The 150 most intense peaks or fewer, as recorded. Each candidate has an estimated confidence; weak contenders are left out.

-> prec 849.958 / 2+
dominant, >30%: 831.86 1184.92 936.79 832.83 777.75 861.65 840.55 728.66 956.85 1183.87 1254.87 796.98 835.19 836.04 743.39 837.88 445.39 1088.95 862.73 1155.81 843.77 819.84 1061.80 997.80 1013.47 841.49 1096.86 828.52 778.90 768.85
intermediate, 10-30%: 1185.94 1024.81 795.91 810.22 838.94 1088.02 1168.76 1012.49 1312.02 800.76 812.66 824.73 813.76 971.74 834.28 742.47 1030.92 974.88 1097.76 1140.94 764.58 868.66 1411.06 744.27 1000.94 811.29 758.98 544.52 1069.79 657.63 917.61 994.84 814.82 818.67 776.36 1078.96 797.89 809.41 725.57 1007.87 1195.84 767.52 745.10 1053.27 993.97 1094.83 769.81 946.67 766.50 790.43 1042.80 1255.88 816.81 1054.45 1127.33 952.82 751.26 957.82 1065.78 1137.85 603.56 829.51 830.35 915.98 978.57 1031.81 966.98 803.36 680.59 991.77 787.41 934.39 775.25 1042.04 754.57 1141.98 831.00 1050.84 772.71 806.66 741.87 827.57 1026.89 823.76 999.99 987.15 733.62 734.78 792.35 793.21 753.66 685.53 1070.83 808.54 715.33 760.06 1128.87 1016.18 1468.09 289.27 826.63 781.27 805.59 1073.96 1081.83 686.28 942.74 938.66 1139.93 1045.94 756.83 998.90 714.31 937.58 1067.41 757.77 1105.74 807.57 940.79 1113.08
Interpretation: AATGEEALIDALVGVGGR [very high]
Modifications: none; Matched intensity: 14%; Bond coverage: 9 of 17; Protein: Plastid lipid-associated protein/fibrillin conserved domain-containing protein (SELMODRAFT_150691, D8RX56); Protein positions: 47-64; Taxon: Selaginella moellendorffii; Observed mass: 1697.901 Da; Residues whose order the peaks leave open: A1-E6, G14-V15, G16-R18
Peak labels:
289.27 → y3
445.39 → y5
544.52 → y6
657.63 → y7
728.66 → y8
843.77 → y9
956.85 → y10
1069.79 → y11
1140.94 → y12
971.74 → b10
1155.81 → b12
1254.87 → b13
826.63 → y9-NH3
725.57 → b8-H2O
957.82 → y10 iso1
1070.83 → y11 iso1
1141.98 → y12 iso1
1255.88 → b13 iso1

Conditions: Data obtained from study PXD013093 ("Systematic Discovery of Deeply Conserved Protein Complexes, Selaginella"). Biological source: Selaginella moellendorffii. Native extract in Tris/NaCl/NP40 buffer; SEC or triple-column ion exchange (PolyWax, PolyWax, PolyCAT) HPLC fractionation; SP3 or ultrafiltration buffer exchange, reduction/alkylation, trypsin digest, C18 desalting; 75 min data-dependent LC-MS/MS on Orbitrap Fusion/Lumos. Sample conditions: run type: fraction series; material: green tissue; extract: native protein extract, size exclusion chromatography; fraction: SEC fraction 20. Proteins were cut into peptides with trypsin. Recorded on Orbitrap Fusion Lumos. MS2 resolution: low (0.5 m/z tolerance).